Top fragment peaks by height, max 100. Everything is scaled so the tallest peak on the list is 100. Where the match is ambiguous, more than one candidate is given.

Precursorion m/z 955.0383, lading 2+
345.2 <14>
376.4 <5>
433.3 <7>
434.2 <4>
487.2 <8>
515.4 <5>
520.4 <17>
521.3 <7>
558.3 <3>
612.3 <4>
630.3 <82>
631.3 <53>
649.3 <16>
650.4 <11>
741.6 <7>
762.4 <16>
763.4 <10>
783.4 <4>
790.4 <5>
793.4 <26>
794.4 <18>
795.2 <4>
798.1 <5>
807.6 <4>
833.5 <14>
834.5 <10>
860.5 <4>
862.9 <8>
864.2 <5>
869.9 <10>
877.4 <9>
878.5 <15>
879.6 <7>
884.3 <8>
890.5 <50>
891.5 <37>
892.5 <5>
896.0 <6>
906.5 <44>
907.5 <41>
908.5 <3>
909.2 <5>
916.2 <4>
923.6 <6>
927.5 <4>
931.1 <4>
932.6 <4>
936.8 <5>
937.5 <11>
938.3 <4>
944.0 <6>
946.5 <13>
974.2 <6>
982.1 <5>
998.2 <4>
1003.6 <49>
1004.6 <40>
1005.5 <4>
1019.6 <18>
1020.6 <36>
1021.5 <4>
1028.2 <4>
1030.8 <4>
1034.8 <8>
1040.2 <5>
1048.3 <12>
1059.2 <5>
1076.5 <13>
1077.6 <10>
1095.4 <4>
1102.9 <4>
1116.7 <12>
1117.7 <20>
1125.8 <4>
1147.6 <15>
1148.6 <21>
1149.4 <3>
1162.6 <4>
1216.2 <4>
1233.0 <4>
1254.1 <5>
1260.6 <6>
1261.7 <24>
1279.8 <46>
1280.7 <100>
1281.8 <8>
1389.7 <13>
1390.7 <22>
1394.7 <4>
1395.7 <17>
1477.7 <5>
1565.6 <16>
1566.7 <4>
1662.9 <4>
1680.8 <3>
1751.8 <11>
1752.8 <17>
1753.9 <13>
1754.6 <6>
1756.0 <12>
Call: [+229.1629]-DGLDYILGALESGK[+229.1629]
Match probability: 99%
Chemical formula: C80[13C]8H143N17[15N]2O27; Precursor error: +0.6 ppm; Share of listed intensity explained: 42%; Bond coverage: 12 of 13; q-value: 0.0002; Protein's organism: Homo sapiens
Peak annotations:
  630.3 b4
  890.5 y7
  1003.6 y8
  1279.8 y10
  906.5 b6
  793.4 b5
  1261.7 y10-18
  1019.6 b7
  520.4 y3
  762.4 y5
  649.3 y4
  1147.6 b9
  878.5 a6
  833.5 y6
  345.2 b1
  1076.5 b8
  1389.7 b11
  1116.7 y9
  1077.6 b8 iso1
  763.4 y5 iso1
  834.5 y6 iso1
  487.2 a3
  521.3 y3 iso1
  433.3 y2
  1260.6 b10
  515.4 b3
  376.4 y1
  612.3 b4-18
  1394.7 y11

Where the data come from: In terms of species, the sample is from Homo sapiens. The proteins had been digested by trypsin. Acquisition: CID on Orbitrap Fusion Lumos. The fragment scans are low resolution (about ±0.5 m/z).